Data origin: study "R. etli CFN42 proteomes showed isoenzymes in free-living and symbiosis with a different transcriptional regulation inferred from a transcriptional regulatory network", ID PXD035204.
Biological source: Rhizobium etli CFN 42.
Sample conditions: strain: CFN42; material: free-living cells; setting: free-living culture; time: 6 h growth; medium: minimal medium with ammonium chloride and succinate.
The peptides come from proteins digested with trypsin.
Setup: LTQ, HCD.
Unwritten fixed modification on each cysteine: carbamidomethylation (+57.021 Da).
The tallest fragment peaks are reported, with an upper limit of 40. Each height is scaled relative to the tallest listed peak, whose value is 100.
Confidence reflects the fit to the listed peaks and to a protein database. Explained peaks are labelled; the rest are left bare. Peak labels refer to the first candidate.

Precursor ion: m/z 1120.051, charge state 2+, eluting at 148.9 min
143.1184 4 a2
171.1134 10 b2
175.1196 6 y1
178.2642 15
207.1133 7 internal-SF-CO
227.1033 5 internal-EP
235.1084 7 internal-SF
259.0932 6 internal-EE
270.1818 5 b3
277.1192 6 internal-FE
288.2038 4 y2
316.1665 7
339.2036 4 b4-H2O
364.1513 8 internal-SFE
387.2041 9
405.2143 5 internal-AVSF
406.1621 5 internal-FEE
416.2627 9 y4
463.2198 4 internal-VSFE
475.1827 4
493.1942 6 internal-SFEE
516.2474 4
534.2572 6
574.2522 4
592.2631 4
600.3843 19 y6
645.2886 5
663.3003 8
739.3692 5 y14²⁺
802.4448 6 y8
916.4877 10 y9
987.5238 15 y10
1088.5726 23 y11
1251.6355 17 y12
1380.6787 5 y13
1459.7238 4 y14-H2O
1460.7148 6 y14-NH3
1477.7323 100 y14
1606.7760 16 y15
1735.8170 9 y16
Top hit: VAVSFEEPEYTANSDALGALR, 99%
PTMs: none
Molecular formula: C98H151N25O35
Theoretical neutral mass: 2238.0804 Da
Intensity explained: 84%
Source protein: GDP-mannose 4,6-dehydratase (noeL1, Q2KC60)
Location: 91-111
Taxon: Rhizobium etli
Neutral mass: 2238.087 Da
Cleavage: one end was not made by the enzyme
Stretches of unproven order: V1-A2, S4-F5, S14-D15, A16-L17, G18-A19